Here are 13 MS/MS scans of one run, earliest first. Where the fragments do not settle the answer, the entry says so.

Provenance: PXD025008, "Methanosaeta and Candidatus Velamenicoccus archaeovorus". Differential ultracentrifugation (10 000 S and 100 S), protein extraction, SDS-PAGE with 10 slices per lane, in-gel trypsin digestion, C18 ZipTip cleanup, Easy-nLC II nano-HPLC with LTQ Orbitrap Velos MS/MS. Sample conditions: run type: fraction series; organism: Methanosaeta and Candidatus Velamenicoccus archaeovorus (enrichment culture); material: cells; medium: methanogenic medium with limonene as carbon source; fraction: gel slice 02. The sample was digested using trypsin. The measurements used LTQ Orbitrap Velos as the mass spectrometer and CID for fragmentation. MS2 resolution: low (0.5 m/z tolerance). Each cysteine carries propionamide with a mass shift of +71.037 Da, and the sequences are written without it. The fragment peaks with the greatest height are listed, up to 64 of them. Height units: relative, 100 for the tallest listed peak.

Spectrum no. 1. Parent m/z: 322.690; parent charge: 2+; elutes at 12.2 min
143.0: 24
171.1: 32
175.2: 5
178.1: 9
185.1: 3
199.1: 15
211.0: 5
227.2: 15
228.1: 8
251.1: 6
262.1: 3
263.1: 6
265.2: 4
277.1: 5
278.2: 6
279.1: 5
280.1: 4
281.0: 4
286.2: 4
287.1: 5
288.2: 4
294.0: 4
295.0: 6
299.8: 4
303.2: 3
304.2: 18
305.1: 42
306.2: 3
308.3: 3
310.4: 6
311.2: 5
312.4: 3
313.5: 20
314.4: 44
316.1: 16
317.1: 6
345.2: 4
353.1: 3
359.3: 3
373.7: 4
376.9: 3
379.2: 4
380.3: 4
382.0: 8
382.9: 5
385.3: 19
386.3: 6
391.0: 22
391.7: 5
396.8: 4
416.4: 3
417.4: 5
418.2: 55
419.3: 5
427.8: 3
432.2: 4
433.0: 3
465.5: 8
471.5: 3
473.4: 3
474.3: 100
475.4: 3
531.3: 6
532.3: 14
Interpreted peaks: none made
Call: no reliable match

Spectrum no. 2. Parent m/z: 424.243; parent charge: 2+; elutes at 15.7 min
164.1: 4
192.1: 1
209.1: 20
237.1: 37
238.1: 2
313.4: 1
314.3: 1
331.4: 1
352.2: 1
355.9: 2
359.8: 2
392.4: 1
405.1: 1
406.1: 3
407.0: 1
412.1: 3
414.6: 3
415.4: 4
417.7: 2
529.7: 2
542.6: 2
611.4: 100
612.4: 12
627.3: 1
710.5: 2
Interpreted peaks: none made
Call: none found

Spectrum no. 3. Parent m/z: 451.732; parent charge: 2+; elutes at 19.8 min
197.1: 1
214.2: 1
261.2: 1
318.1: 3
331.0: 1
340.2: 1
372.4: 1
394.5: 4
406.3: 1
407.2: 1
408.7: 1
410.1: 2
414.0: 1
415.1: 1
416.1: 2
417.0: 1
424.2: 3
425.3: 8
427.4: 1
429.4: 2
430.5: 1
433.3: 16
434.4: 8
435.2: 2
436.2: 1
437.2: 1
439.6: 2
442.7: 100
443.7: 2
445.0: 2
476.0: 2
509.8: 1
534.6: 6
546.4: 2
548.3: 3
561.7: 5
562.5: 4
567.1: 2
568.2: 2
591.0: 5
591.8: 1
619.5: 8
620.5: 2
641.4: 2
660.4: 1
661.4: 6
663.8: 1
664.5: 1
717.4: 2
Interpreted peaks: y3+ +GNK at 318.1, y4+ +D at 433.3, y6+ +DI at 661.4, b5-NH3+ at 568.2, precursor-H2O++ at 442.7
Call: QIDIDGNK
How sure: 0.85
Other possibilities: something unlisted (prob. 0.15)

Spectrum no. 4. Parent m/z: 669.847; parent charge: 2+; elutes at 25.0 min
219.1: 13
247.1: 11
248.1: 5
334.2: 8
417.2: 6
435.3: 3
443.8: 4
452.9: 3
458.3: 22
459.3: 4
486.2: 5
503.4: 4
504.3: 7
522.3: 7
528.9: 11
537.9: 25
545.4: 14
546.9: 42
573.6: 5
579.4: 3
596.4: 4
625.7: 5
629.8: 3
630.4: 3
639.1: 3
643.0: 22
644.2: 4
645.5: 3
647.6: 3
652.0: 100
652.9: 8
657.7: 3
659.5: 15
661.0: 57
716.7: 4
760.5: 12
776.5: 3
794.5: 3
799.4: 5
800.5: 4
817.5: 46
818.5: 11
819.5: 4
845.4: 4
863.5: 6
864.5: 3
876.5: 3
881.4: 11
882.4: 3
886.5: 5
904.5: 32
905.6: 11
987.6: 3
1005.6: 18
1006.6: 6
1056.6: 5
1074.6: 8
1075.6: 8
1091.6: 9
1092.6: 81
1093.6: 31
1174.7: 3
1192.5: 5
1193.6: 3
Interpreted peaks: none made
Call: not identified

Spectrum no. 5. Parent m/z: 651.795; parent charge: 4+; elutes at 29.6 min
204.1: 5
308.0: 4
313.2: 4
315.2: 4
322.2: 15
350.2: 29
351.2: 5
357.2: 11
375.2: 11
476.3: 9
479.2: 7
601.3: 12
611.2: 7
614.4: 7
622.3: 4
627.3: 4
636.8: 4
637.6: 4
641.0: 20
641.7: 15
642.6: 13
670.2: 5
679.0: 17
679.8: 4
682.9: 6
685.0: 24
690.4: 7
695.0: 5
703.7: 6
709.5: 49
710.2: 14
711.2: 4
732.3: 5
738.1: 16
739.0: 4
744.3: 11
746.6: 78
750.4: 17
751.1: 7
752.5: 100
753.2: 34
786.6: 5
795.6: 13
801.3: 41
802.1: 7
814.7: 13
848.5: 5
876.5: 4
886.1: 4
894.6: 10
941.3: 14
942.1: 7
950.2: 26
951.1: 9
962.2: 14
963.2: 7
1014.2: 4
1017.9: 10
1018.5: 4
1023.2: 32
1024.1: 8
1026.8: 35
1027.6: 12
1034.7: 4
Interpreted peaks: none made
Call: not identified

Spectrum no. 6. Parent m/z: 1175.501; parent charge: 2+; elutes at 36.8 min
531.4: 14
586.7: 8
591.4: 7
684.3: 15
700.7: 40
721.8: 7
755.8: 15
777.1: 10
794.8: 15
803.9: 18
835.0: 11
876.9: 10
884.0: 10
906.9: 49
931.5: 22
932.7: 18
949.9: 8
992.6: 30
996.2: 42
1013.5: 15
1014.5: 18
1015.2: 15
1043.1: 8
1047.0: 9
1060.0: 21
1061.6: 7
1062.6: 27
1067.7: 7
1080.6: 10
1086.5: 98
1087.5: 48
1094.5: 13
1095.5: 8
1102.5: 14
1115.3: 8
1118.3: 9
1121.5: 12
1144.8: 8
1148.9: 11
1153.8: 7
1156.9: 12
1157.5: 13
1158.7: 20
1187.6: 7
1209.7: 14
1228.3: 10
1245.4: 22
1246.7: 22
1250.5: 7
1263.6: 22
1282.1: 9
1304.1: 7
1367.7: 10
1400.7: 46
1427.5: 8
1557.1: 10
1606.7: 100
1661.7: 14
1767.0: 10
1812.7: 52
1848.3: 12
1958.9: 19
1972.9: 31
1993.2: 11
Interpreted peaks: none made
Call: none found

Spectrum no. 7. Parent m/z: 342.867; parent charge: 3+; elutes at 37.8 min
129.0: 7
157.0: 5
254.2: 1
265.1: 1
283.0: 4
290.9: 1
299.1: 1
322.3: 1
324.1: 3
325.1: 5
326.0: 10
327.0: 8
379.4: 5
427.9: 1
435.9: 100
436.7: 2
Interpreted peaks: none made
Call: no confident match

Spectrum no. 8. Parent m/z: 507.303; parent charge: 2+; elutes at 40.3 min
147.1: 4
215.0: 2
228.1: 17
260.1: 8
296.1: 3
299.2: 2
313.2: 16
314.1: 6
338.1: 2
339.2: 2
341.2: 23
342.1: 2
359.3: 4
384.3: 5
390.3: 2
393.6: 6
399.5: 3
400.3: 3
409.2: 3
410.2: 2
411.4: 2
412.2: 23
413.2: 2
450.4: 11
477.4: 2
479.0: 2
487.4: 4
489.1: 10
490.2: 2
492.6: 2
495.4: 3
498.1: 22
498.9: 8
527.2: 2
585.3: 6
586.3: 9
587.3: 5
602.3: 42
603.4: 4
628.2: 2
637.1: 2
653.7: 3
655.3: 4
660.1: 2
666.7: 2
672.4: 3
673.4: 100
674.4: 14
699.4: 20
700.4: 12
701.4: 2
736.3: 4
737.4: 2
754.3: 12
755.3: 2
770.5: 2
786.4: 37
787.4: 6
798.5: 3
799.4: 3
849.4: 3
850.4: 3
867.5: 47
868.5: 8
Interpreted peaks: y1+ +K at 147.1, y2+ +L at 260.1, y5+ +KIT at 602.3, y6+ +A at 673.4, b4+ at 341.2, b5+ +A at 412.2, b8+ +KIT at 754.3, b9+ +L at 867.5, y5-NH3+ at 585.3, y6-H2O+ at 655.3, b8-H2O+ at 736.3, b9-H2O+ at 849.4, a4+ at 313.2, precursor-H2O++ at 498.1, b5+ iso1 at 413.2, y5+ iso1 at 603.4, y6+ iso1 at 674.4, b8+ iso1 at 755.3, b9+ iso1 at 868.5
Call: EGGPAKITLK
How sure: 0.65
Other possibilities: something unlisted (prob. 0.35)

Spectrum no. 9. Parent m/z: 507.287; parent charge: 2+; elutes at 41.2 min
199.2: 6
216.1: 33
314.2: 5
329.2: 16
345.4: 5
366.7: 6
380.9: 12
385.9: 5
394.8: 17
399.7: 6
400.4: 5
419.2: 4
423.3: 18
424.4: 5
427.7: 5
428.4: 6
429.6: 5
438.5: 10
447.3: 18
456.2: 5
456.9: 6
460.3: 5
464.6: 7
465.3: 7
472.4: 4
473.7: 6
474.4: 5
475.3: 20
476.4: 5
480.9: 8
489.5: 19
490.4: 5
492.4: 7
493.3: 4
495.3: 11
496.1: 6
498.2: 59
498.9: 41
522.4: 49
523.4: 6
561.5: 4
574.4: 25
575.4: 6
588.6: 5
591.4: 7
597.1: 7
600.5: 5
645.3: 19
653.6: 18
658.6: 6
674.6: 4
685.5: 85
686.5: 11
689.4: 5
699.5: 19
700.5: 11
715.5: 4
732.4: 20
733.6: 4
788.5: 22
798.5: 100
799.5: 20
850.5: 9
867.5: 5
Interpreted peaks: none made
Call: unassigned

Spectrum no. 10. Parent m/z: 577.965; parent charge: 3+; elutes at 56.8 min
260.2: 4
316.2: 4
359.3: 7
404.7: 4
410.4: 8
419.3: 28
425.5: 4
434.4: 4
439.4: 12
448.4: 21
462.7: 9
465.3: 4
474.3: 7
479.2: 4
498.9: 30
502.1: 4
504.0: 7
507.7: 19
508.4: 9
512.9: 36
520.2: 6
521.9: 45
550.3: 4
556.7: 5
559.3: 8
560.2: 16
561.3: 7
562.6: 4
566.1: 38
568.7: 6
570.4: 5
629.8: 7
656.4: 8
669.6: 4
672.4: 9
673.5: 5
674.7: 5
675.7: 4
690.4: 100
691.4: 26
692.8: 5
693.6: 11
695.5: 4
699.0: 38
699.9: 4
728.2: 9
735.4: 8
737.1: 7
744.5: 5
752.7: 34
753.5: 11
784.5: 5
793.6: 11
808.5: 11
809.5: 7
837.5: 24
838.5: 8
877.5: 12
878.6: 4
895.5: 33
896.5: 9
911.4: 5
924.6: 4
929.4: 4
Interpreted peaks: none made
Call: unassigned

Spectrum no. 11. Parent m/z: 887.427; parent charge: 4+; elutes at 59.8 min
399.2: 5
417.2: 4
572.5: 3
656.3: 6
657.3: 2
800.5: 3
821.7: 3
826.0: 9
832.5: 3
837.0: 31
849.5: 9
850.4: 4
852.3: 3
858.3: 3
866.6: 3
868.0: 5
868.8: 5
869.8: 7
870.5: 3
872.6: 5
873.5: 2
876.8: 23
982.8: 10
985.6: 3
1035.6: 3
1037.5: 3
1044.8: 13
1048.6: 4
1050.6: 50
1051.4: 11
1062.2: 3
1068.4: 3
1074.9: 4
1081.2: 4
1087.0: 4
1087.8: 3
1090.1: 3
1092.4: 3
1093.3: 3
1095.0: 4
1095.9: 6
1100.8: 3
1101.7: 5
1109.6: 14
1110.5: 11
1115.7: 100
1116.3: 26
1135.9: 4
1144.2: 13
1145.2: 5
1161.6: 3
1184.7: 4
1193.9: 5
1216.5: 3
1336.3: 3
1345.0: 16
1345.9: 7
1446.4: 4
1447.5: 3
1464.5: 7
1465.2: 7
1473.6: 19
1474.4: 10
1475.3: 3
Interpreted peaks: none made
Call: unidentified

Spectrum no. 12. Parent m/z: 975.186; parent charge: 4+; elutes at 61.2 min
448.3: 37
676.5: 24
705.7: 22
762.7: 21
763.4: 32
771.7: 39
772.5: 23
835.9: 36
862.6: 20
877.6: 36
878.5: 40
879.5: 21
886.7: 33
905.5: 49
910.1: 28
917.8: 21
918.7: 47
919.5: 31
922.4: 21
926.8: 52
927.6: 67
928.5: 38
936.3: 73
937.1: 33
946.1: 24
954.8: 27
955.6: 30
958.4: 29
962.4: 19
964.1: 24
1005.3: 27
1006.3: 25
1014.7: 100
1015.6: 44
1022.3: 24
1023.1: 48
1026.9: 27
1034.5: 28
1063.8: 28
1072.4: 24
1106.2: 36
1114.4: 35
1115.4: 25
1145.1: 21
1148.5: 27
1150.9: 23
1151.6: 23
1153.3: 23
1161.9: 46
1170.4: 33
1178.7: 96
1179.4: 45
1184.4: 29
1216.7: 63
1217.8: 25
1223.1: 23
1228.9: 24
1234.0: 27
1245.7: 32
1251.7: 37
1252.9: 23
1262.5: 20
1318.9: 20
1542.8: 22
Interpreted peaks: y4+ at 448.3, y6+ +DI at 676.5, y8+ +DN at 905.5, y9+ +E at 1034.5, y10+ +N at 1148.5, y11+ +N at 1262.5, y17++ at 964.1, y18++ +T at 1014.7, y19++ +V at 1063.8, y20++ +T at 1114.4, y21++ +Q at 1178.7, y32+++ at 1228.9, b13+ at 1542.8, b13++ at 771.7, b14++ +Q at 835.9, b15++ +T at 886.7, b16++ +V at 936.3, b18++ +TA at 1022.3, b21++ +DSI at 1179.4, b23++ +M[Oxidation]M at 1318.9
Call: DVSENTEYDKM[Oxidation]TIQTVTADSIM[Oxidation]MNNEDNDITLSK
How sure: 0.50
Other possibilities: DVSENTEYDKM[Oxidation]TIQTVTADSIMM[Oxidation]NNEDNDITLSK (prob. 0.40)

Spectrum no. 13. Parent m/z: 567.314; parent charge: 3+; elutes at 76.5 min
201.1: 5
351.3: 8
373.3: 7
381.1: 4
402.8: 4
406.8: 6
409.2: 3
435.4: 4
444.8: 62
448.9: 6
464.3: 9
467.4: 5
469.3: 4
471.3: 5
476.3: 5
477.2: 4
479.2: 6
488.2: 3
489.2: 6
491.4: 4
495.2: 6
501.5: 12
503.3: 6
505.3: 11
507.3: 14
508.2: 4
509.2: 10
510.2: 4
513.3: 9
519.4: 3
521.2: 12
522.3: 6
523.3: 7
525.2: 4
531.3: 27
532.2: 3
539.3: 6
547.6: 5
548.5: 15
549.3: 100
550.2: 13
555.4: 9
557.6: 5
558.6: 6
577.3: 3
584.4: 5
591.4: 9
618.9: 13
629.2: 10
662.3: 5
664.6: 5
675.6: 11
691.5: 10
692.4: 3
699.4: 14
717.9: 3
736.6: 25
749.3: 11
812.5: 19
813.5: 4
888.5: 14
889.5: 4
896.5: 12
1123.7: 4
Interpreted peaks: y3+ +VVR at 373.3, y5+ +FA at 591.4, y6+ +A at 662.3, y8+ +PE at 888.5, y8++ at 444.8, y9++ +L at 501.5, y13++ at 736.6, b6+ at 699.4, b7+ +L at 812.5, b7++ at 406.8, b10++ +PEA at 555.4, b11++ +F at 629.2, a2+ at 201.1, y10-H2O++ or y10-NH3++ at 549.3, b7+ iso1 at 813.5, y8+ iso1 at 889.5
Call: DILDEILPEAFAVVR
How sure: 0.99